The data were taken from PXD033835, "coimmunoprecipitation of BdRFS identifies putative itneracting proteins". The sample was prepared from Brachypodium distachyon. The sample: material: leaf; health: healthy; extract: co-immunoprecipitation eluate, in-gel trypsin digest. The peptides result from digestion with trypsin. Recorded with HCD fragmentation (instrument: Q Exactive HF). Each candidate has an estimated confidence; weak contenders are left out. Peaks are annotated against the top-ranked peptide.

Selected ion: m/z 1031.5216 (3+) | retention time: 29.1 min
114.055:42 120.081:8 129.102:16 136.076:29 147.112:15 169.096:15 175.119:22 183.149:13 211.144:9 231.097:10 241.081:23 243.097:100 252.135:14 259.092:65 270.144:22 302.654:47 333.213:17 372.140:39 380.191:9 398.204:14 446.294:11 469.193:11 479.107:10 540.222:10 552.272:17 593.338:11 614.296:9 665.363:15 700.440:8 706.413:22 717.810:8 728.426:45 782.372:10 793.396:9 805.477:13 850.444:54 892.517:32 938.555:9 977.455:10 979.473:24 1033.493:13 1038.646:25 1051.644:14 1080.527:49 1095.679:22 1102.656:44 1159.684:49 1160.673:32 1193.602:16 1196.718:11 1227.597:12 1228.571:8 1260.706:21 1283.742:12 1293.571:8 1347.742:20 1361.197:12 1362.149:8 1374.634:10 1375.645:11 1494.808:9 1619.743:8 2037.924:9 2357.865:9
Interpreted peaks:
243.097  b2
1159.684  y11
1102.656  y10
114.055  b1
372.140  b3
892.517  y8
1095.679  y11-64
270.144  internal PAT
706.413  y6
1260.706  y12
1347.742  y13
333.213  y3
1193.602  b11-18
129.102  y1-18
665.363  y13-18^2
147.112  y1
252.135  internal PAT-18
398.204  internal PATQ
805.477  y7
1361.197  y25^2
446.294  y4
1196.718  y12-64
469.193  b4
593.338  y5
540.222  b5
1494.808  y14
120.081  F immonium
Best match: (ac)-AEEPATQGKKEEEEFSTGPLSVLM(ox)LSVK
Estimated probability: 99%
Mass error: +5.1 ppm
Intensity explained: 47%
Cleavages seen: 17 of 27
Source protein: Small nuclear ribonucleoprotein Sm D2 (LOC100831115, I1HVJ4)
Position in protein: 2-29
Observed mass: 3091.543 Da
Stretches of unproven order: T6-E14, P19-L20, S26-V27